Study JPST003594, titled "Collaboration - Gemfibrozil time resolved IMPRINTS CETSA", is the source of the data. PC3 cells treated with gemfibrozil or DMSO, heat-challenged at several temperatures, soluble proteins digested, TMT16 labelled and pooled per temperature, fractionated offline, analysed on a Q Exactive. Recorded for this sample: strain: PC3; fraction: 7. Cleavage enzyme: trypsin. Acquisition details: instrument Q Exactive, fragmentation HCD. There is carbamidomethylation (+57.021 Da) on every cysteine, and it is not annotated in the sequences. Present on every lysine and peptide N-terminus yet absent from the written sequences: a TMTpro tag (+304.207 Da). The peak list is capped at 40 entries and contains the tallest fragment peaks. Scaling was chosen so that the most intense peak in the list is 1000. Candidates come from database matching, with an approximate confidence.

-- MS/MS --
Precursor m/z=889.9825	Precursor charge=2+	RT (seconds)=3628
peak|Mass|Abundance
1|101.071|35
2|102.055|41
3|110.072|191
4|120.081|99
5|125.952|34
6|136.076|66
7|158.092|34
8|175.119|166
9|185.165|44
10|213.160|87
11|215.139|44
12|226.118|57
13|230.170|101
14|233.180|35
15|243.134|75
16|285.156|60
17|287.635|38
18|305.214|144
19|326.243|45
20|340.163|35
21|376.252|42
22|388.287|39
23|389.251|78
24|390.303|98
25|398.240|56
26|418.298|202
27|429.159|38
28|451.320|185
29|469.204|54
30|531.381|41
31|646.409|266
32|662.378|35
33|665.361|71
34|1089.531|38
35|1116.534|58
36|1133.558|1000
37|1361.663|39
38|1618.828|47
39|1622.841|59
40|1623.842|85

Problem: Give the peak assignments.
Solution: imm(Q) (101.071), imm(E) (102.055), imm(F) (120.081), y1-NH3 (158.092), y1 (175.119), internal-TL (215.139), internal-PQ (226.118), cleaved tag (305.214), internal-PQN (340.163), y3 (389.251), a1 (390.303), b1 (418.298), internal-PQNE (469.204), b2 (531.381), b3 (646.409), y5 (665.361), y9-NH3 (1116.534), y9 (1133.558), y11 (1361.663)

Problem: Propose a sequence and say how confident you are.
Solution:
- ILDPQNEFETLR: 99%